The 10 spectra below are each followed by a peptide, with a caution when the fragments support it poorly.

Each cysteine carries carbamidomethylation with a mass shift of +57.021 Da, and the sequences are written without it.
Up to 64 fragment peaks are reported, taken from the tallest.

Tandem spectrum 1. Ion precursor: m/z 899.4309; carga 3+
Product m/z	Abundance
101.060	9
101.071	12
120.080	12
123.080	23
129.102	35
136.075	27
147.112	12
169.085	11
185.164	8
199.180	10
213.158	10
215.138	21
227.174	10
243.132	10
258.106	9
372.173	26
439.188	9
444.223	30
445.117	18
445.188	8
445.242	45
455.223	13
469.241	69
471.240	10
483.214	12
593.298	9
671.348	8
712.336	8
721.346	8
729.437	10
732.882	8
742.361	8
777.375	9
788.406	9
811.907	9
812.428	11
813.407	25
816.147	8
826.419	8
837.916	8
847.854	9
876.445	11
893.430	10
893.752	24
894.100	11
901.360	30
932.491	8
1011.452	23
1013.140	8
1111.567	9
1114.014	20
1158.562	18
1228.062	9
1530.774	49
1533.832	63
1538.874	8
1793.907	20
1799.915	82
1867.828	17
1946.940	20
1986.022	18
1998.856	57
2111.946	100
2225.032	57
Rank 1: ELEVLLMCNKSYCAEIAHNVSSK isolated at M+1
Estimated probability: 0.30
Fragment assignments: 147.112: y1 +K, 671.348: y6, 1867.828: y16, 1998.856: y17 +M, 2111.946: y18 +L, 2225.032: y19 +L, 243.132: b2 +EL, 372.173: b3 +E, 471.240: b4 +V, 129.102: y1-H2O, 215.138: a2, 136.075: imm Y

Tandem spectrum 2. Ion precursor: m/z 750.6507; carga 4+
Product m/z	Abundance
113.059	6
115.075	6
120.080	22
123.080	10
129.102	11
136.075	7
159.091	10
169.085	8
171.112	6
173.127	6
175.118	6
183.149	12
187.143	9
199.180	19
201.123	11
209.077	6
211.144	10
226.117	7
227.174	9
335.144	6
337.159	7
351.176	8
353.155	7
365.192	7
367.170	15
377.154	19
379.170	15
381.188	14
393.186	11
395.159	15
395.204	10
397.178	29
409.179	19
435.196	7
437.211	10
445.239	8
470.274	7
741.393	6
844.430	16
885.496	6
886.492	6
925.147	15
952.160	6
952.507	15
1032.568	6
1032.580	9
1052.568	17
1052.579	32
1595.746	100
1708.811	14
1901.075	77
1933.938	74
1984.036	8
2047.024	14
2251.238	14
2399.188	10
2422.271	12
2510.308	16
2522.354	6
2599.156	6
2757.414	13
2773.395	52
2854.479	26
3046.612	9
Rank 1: LLGWIQNKLPQLPITNFSRDW[Dioxidation]QSGR
Estimated probability: 0.35
Fragment assignments: 175.118: y1 +R, 1595.746: y13, 1933.938: y16 +PQL, 2047.024: y17 +L, 2773.395: y23, 227.174: b2 +LL, 470.274: b4 +GW, 1032.580: b18 2+, 2399.188: y20-H2O, 199.180: a2, 120.080: imm F, 159.091: imm W

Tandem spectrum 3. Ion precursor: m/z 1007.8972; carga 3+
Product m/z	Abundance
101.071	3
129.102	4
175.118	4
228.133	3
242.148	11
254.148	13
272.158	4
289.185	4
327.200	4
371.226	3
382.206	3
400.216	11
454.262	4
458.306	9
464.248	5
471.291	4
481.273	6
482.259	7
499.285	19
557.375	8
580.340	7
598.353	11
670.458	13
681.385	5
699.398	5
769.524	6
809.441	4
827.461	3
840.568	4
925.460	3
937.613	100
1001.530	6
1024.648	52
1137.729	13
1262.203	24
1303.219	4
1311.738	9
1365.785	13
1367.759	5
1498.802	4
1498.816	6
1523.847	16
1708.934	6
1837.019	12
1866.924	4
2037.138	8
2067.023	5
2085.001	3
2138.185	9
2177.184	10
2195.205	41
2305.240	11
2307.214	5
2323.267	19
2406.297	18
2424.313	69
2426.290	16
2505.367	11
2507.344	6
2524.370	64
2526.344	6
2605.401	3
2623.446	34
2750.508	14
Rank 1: no reliable match

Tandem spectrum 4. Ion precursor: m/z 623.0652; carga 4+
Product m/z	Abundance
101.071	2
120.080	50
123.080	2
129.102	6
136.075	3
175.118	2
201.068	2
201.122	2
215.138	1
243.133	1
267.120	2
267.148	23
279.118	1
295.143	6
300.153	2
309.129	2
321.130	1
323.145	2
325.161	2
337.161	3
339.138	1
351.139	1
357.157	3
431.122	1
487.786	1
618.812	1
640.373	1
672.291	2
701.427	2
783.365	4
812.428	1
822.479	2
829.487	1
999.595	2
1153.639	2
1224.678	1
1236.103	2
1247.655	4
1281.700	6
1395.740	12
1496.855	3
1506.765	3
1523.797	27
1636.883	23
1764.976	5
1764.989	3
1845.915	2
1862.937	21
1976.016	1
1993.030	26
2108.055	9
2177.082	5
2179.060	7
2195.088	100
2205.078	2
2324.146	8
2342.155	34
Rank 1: FFSDCK[Crotonyl]IQNGAQGIRFIYTR
Estimated probability: 0.55
Fragment assignments: 175.118: y1 +R, 1153.639: y9, 1224.678: y10 +A, 1281.700: y11 +G, 1395.740: y12 +N, 1523.797: y13 +Q, 1636.883: y14 +I, 1993.030: y16 +CK[Crotonyl], 2108.055: y17 +D, 2195.088: y18 +S, 2342.155: y19 +F, 295.143: b2 +FF, 1506.765: y13-NH3, 1976.016: y16-NH3, 2177.082: y18-H2O, 2324.146: y19-H2O, 267.148: a2, 357.157: int(CK[Crotonyl]), 101.071: imm Q, 120.080: imm F, 136.075: imm Y

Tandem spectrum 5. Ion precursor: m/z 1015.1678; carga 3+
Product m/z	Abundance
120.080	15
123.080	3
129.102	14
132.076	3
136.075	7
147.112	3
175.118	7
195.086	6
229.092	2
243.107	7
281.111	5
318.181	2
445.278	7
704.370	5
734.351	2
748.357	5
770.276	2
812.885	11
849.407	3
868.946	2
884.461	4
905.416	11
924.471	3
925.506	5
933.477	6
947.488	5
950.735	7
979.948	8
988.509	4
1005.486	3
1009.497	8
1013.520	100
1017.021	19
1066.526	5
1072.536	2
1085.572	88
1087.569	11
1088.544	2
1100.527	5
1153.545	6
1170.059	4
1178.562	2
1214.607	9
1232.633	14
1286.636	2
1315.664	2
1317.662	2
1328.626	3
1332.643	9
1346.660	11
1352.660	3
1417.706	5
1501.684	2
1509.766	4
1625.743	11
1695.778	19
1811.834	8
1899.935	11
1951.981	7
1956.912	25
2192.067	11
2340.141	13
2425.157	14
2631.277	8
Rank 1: GHNCPK[Crotonyl]PVLNFYEANFPANVMDVIAR isolated at M+2
Estimated probability: 0.40
Fragment assignments: 175.118: y1 +R, 704.370: y6, 988.509: y9 +ANV, 1085.572: y10 +P, 1232.633: y11 +F, 1346.660: y12 +N, 1417.706: y13 +A, 195.086: b2 +GH, 1332.643: b11, 748.357: b12 2+ +Y, 812.885: b13 2+ +E, 1695.778: b14 +A, 905.416: b15 2+ +N, 1956.912: b16 +F, 120.080: imm F, 136.075: imm Y

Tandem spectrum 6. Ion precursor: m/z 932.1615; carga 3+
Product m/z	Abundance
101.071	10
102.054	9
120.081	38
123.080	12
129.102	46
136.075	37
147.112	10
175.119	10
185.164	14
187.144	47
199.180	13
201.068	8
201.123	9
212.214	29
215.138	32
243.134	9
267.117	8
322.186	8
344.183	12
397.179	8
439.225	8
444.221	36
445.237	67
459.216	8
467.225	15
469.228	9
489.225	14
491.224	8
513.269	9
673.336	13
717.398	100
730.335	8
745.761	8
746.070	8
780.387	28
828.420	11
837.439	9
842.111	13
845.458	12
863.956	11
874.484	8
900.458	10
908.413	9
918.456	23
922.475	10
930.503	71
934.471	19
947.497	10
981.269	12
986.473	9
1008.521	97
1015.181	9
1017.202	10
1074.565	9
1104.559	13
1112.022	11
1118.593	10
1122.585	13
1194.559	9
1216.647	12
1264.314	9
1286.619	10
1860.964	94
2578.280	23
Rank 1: TLESQSVETEKIVDIIYQPQAVFR isolated at M+1
Estimated probability: 0.90
Elemental formula: C125H201N31O41
Theoretical neutral mass: 2792.4596 Da
Fragment assignments: 175.119: y1 +R, 322.186: y2 +F, 717.398: y6, 845.458: y7 +Q, 1008.521: y8 +Y, 1074.565: y18 2+, 215.138: b2 +TL, 344.183: b3 +E, 673.336: b12 2+, 780.387: b14 2+ +VD, 828.420: y7-NH3, 1104.559: y9-NH3, 1216.647: y21-H2O 2+, 187.144: a2, 101.071: imm Q, 102.054: imm E, 120.081: imm F, 136.075: imm Y

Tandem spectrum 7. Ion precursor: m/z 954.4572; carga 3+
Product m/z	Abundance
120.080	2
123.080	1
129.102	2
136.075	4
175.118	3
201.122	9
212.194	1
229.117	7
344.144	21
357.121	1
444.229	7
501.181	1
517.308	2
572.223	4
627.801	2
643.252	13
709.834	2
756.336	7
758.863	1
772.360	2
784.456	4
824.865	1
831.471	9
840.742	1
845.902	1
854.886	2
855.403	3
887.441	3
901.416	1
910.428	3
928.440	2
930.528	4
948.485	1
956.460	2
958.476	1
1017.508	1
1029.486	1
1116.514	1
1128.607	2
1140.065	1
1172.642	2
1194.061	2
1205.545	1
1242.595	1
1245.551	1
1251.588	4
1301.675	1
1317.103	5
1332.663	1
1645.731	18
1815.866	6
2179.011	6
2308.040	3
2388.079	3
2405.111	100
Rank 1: DIDLPETFDAREQWSNCPTIGQIR
Estimated probability: 0.90
Elemental formula: C123H189N35O42S
Theoretical neutral mass: 2860.3450 Da
Mass error: +1.7 ppm
Termini: one end was not made by the enzyme
Fragment assignments: 175.118: y1 +R, 784.456: y7, 1815.866: y15, 2179.011: y18 +TFD, 2308.040: y19 +E, 2405.111: y20 +P, 1317.103: y22 2+ +DL, 229.117: b2 +DI, 344.144: b3 +D, 2388.079: y20-NH3, 1194.061: y20-H2O 2+, 201.122: a2, 120.080: imm F

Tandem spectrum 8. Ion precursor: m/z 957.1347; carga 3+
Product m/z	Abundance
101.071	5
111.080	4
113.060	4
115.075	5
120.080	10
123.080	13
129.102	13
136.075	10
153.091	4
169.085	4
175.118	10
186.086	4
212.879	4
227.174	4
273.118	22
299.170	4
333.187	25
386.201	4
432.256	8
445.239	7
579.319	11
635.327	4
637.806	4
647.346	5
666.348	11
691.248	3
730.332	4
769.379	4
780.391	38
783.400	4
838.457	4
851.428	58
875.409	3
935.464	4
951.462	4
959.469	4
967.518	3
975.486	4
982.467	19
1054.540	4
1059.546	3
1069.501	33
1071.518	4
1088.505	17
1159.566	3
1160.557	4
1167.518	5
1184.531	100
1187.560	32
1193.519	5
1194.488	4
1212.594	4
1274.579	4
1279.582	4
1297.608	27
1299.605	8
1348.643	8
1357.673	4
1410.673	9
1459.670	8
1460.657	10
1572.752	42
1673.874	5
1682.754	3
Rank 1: GEIK[Crotonyl]LCDFGVSGQLIDSMANSFVGTR
Estimated probability: 0.45
Fragment assignments: 175.118: y1 +R, 333.187: y3 +GT, 432.256: y4 +V, 579.319: y5 +F, 666.348: y6 +S, 780.391: y7 +N, 851.428: y8 +A, 982.467: y9 +M, 1069.501: y10 +S, 1184.531: y11 +D, 1297.608: y12 +I, 1410.673: y13 +L, 769.379: b6, 1088.505: b9 +DFG, 1187.560: b10 +V, 1274.579: b11 +S, 637.806: b11 2+, 1459.670: b13 +GQ, 730.332: b13 2+, 1572.752: b14 +L, 1167.518: y11-NH3, 1279.582: y12-H2O, 935.464: b17-H2O 2+, 1159.566: a10, 951.462: prec-NH3 3+, 186.086: int(GQ), 227.174: int(LI), 273.118: int(SGQ), 299.170: int(GQL), 386.201: int(SGQL), 101.071: imm Q, 120.080: imm F

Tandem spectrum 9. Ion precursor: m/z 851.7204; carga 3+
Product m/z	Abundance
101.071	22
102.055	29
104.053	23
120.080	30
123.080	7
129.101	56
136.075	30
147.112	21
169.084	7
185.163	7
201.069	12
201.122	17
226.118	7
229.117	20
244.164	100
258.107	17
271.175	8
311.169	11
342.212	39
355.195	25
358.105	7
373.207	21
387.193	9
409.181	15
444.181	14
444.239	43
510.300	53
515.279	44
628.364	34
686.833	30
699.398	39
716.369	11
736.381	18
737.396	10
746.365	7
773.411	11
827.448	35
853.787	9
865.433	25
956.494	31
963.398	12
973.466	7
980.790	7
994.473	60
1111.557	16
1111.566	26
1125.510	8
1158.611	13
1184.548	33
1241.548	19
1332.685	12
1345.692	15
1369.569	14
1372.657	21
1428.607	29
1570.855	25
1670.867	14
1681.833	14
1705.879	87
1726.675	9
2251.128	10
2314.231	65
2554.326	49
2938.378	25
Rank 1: not identified

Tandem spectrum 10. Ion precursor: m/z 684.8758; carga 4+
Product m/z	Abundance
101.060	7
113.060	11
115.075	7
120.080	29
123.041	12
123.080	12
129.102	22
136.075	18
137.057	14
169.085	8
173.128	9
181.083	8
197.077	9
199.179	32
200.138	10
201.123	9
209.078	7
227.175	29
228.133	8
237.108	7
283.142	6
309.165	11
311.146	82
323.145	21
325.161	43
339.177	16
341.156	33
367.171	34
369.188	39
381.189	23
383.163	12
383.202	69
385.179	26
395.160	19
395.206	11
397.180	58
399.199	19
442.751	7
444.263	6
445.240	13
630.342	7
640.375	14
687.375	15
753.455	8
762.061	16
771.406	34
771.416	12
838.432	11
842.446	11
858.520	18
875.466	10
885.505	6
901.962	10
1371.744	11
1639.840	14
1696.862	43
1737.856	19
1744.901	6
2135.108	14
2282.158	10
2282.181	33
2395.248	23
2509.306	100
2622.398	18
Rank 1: not identified

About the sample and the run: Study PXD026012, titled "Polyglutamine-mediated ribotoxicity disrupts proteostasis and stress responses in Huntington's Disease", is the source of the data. The study covers Homo sapiens and Mus musculus. Enzyme: trypsin. Fragment m/z values are singly charged equivalents where a charge could be assigned, and as recorded otherwise.